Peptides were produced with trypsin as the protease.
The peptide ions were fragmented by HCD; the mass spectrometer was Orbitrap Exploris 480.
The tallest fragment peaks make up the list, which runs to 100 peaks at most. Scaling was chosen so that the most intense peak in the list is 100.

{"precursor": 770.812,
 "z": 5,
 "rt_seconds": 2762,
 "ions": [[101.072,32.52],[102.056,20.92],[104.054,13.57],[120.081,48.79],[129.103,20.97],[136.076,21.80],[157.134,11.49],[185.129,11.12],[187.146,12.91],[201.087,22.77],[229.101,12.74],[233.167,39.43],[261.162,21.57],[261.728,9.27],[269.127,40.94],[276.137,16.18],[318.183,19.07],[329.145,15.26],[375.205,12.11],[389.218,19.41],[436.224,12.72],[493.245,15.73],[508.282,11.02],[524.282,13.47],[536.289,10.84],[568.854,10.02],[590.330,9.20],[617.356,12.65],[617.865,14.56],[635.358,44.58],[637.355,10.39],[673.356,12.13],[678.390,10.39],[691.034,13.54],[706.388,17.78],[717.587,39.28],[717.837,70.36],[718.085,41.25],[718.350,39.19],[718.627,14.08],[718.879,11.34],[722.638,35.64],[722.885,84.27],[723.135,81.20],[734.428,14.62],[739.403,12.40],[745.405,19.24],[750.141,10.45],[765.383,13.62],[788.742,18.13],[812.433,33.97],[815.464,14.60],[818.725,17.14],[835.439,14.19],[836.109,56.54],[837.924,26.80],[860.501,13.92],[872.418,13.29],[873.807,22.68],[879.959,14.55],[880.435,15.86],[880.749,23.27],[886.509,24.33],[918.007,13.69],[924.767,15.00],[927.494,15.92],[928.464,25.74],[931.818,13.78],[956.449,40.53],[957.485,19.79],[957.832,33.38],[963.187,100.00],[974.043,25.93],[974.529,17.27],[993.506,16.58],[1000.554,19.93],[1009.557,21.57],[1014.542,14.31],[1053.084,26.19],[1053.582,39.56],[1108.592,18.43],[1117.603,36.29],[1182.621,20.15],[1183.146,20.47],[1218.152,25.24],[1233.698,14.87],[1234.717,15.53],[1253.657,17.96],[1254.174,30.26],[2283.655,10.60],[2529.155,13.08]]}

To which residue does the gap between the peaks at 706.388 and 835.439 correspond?
That is a gap of 129.051, so it matches glutamate (E) (residue mass 129.043).

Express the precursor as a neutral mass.
The m/z less the proton mass (1.00728), all multiplied by 5, is 3849.024 Da.

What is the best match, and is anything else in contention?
{"LFGAFVAEQPGNLAAMQSALDEKDLPHLAFLAHSLK": "99%"}

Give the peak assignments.
101.072 -> Imm-Q | 102.056 -> Imm-E | 104.054 -> Imm-M | 120.081 -> Imm-F | 129.103 -> y1-H2O | 233.167 -> a2 | 261.162 -> b2 | 269.127 -> internal-PGN | 276.137 -> internal-FGA | 318.183 -> b3 | 329.145 -> internal-AEQ | 375.205 -> internal-GAFV | 389.218 -> b4 | 524.282 -> internal-PGNLAA | 536.289 -> b5 | 617.356 -> y11++ | 635.358 -> b6 | 706.388 -> b7 | 788.742 -> y21+++ | 812.433 -> y22+++ | 815.464 -> y7 | 835.439 -> b8 | 836.109 -> y23+++ | 873.807 -> y24+++ | 886.509 -> y8 | 963.187 -> y27+++ | 974.043 -> y17++ | 1000.554 -> y18-H2O++ | 1009.557 -> y18++ | 1053.084 -> y19++ | 1053.582 -> y19++ isotope | 1108.592 -> y20-NH3++ | 1182.621 -> y21++ | 1218.152 -> y22++ | 1233.698 -> y11 | 1253.657 -> y23++

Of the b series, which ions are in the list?
b2, b3, b4, b5, b6, b7 and b8.

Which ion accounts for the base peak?
The peak at m/z 963.187 comes from y27+++, that is, the last 27 residues (PGNLAAMQSALDEKDLPHLAFLAHSLK), charge 3+.

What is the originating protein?
Sensory/regulatory protein RpfC (C3Y92_11755, A0A4P6HRE3, Solidesulfovibrio carbinolicus), residues 530 to 565.

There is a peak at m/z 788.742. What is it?
That's y21+++ at m/z 788.742, in other words the last 21 residues (MQSALDEKDLPHLAFLAHSLK), charge 3+.